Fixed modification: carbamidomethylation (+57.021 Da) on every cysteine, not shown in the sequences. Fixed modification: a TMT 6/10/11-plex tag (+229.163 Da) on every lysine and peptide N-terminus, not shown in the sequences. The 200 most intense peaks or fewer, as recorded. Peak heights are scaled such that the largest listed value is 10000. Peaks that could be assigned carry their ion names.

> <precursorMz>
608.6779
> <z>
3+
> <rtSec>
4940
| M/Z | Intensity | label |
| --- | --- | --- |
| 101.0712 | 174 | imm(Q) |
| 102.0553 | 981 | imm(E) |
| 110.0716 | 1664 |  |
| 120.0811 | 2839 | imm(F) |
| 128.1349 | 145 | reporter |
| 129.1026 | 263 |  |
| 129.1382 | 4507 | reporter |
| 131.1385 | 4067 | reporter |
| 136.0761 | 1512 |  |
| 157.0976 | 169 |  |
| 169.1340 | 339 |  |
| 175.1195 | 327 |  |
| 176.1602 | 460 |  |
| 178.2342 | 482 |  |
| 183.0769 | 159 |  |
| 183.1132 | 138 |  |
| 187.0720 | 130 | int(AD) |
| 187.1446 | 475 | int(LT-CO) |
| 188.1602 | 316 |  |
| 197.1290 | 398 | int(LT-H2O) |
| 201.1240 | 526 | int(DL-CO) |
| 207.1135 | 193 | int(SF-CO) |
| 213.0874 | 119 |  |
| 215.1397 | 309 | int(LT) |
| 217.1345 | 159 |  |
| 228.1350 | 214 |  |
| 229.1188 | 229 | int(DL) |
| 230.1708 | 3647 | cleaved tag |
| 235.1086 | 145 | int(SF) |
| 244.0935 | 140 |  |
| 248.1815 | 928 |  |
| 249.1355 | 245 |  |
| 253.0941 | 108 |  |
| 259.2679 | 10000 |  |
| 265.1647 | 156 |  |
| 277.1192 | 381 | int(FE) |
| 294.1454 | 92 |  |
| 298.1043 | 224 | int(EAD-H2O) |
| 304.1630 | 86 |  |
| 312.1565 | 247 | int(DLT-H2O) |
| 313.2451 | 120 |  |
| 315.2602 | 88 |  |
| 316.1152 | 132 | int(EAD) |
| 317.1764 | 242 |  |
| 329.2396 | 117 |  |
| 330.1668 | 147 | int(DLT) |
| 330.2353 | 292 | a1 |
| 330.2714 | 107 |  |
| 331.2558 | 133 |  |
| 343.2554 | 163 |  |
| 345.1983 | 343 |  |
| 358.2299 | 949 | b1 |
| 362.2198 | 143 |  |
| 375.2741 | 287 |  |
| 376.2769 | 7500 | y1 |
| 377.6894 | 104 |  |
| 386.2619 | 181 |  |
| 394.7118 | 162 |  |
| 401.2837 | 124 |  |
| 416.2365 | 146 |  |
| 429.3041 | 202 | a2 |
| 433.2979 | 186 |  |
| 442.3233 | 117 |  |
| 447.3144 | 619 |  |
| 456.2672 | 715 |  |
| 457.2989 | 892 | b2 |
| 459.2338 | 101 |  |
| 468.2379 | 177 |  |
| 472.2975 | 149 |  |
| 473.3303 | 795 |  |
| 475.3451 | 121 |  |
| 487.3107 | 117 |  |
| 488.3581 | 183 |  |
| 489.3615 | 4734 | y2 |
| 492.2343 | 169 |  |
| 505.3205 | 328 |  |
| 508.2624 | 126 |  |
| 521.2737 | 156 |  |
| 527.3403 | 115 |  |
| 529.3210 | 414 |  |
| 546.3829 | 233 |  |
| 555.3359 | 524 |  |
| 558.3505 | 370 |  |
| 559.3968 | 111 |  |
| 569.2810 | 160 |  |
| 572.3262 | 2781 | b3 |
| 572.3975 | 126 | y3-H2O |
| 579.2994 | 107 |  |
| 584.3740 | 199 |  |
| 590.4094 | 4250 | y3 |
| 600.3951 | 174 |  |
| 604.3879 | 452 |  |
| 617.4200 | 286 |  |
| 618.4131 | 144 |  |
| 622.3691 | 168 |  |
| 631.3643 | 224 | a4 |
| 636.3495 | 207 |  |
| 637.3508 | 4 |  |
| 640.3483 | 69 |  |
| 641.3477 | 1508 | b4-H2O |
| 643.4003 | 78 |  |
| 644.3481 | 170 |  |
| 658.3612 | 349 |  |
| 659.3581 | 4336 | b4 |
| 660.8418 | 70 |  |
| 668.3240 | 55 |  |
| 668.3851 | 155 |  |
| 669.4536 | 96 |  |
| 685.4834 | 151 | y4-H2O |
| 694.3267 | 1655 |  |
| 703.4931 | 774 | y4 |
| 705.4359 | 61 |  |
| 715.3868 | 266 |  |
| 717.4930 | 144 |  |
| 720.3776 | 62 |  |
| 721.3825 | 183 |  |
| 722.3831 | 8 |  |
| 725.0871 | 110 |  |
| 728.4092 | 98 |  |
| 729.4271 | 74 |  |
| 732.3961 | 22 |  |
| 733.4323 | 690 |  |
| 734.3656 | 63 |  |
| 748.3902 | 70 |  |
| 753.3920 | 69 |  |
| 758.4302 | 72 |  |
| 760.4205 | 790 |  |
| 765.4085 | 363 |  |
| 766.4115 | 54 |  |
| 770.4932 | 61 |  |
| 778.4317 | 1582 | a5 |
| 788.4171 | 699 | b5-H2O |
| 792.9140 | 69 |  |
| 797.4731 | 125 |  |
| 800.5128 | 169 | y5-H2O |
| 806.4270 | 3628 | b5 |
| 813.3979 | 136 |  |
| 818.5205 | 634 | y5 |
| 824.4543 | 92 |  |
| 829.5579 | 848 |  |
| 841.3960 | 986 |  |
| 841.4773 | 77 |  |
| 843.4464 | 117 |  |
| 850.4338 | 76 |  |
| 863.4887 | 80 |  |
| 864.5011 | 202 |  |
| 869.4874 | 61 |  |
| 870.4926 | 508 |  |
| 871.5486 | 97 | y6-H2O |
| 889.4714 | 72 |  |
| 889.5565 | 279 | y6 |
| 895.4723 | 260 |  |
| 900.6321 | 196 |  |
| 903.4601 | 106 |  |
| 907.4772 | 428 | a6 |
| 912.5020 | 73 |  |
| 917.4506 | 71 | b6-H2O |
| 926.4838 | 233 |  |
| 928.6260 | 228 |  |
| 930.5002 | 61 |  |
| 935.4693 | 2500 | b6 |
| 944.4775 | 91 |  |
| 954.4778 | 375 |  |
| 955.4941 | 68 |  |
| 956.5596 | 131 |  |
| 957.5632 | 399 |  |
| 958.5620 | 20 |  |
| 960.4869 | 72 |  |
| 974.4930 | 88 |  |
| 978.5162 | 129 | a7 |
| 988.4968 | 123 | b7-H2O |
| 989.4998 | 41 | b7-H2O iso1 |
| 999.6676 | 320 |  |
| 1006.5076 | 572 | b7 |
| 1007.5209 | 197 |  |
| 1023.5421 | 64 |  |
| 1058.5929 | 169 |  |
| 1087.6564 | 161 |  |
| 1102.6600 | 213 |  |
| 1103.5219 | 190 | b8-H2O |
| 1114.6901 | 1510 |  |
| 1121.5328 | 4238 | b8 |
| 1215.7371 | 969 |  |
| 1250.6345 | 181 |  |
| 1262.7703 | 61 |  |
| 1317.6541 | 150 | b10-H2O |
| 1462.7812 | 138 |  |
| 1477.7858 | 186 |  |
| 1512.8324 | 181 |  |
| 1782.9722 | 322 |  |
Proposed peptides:
1. QVDSFEADLTIK 99%
Monoisotopic mass: 1823.0082 Da
Intensity explained: 59%
Source protein: Pyridoxal 5'-phosphate synthase subunit PdxT (pdxT, P37528)
Taxon: Bacillus subtilis
Measured neutral mass: 1823.012 Da
Likely co-fragmented peptide: DYADFLHEDLK (3+), giving b2 508.2624, b3 579.2994, y3 604.3879, b4 694.3267, y4 733.4323, b5 841.3960, y5 870.4926, b6 954.4778

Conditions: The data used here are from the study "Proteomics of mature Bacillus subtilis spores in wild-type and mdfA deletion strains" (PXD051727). Origin (species): Bacillus subtilis PY79. Sample details: strain: PY79; material: mature spores; extract: high pH reversed-phase peptide fraction; fraction: 3. The sample was digested using trypsin. Acquisition instrument: Orbitrap Fusion.